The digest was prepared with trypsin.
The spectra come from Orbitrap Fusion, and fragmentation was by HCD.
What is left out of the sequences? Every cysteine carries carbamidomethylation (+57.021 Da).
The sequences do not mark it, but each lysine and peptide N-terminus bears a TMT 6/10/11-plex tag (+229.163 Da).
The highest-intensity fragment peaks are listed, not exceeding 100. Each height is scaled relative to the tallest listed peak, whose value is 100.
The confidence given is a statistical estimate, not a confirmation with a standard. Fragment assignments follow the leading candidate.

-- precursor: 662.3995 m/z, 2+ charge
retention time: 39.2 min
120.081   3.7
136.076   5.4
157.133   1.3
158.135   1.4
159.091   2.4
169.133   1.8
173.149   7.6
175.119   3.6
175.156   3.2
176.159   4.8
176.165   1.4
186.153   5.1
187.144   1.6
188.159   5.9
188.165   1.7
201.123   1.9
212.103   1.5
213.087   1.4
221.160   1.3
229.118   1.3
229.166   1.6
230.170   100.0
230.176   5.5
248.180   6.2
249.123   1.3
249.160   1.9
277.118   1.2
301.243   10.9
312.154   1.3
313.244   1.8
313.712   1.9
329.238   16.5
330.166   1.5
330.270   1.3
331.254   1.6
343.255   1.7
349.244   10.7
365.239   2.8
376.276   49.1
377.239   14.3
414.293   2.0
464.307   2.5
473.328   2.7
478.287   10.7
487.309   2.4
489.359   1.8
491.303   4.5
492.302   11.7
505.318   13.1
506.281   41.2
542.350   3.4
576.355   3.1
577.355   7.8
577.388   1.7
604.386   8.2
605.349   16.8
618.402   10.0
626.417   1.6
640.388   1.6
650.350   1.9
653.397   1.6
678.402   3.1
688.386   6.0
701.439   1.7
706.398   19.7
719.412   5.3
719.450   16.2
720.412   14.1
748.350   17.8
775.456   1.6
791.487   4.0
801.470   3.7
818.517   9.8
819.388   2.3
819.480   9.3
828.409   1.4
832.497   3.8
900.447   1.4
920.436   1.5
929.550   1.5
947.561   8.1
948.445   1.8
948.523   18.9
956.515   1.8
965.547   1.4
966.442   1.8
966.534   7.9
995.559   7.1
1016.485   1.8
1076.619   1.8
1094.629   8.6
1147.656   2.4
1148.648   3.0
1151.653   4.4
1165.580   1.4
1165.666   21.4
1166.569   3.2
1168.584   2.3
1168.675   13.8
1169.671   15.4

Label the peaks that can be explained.
376.276  y1+
505.318  y2+
618.402  y3+
719.450  y4+
818.517  y5+
947.561  y6+
377.239  b1+
506.281  b2+
605.349  b3+
706.398  b4+
819.480  b5+
948.523  b6+
487.309  y2-H2O+
701.439  y4-H2O+
929.550  y6-H2O+
688.386  b4-H2O+
801.470  b5-H2O+
349.244  a1+
478.287  a2+
577.355  a3+
678.402  a4+
791.487  a5+
653.397  precursor-H2O++
312.154  EVT-H2O internal
330.166  EVT internal
120.081  F immonium
230.170  whole tag

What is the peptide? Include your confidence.
FEVTLEK
Probability: 99%
Alternatives: none found

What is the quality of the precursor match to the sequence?
The m/z should be 662.3999 in theory, so the error is -0.5 ppm.